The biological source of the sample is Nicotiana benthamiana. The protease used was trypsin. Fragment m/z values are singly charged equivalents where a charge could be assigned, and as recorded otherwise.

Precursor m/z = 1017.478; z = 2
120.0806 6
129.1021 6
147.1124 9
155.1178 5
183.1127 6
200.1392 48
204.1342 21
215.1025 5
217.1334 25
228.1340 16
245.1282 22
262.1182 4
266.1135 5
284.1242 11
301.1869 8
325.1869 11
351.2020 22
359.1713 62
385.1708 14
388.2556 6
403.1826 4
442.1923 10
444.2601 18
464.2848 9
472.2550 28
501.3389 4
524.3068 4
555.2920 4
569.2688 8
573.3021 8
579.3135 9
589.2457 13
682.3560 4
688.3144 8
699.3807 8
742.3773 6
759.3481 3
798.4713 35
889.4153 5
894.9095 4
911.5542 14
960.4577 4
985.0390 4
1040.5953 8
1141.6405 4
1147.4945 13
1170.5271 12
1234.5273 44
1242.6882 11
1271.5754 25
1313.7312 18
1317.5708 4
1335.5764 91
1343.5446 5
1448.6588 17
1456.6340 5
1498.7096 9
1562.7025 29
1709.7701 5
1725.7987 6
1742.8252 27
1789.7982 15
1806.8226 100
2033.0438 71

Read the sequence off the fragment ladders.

At charge 2+, a precursor m/z of 1017.478 gives a neutral mass of 2032.941 Da.

Beginning at water plus a proton (19.018), read the y ions from the C-terminus:
y1 147.1124: +128.0946 = K
y2 204.1342: +57.0218 = G
y3 351.2020: +147.0678 = F
y4 464.2848: +113.0828 = L/I
y5 579.3135: +115.0287 = D
y6 742.3773: +163.0638 = Y
y7 889.4153: +147.0380 = M(+15.99)
y9 1147.4945: +258.0792 = maybe E + E
y10 1234.5273: +87.0328 = S
y11 1335.5764: +101.0491 = T
y12 1448.6588: +113.0824 = L/I
y13 1562.7025: +114.0437 = N
y14 1709.7701: +147.0676 = F
y15 1806.8226: +97.0525 = P
Gap between the last y ion and the whole peptide (MH+): 227.13 = maybe A + R, or L/I + N, or Q + V; order not shown

b series | from N-terminus | start H+ (1.007):
b2 228.1340: +227.1267 = maybe A + R, or L/I + N, or Q + V; order not shown
b3 325.1869: +97.0529 = P
b4 472.2550: +147.0681 = F
b6 699.3807: +227.1257 = maybe A + R, or L/I + N, or Q + V; order not shown

Partial sequence: [227.1267 Da]PFNLTS[258.0792 Da]M[Oxidation]YDLFGK. L stands for leucine or isoleucine, which have the same mass.

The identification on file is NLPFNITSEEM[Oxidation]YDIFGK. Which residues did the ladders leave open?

227.1267: NL, 227.127 by calculation
258.0792: EE, 258.085 by calculation
The peptide's calculated mass is 2032.945 Da.

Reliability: 99%
Labelled peaks: 120.08 immonium F, 129.10 y1-H2O, 147.11 y1, 200.14 a2, 204.13 y2, 217.13 int(PF-CO), 228.13 b2, 245.13 int(PF), 262.12 int(FN), 325.19 b3, 351.20 y3, 359.17 int(PFN), 444.26 a4, 464.28 y4, 472.26 b4, 569.27 b5-NH3, 573.30 int(PFNIT), 579.31 y5, 682.36 b6-NH3, 699.38 b6, 742.38 y6, 889.42 y7, 894.91 y15-H2O²⁺, 960.46 y16²⁺, 1147.49 y9, 1170.53 y10-CH4SO, 1234.53 y10, 1271.58 y11-CH4SO, 1317.57 y11-H2O, 1335.58 y11, 1448.66 y12, 1498.71 y13-CH4SO, 1562.70 y13, 1709.77 y14, 1742.83 y15-CH4SO, 1789.80 y15-NH3, 1806.82 y15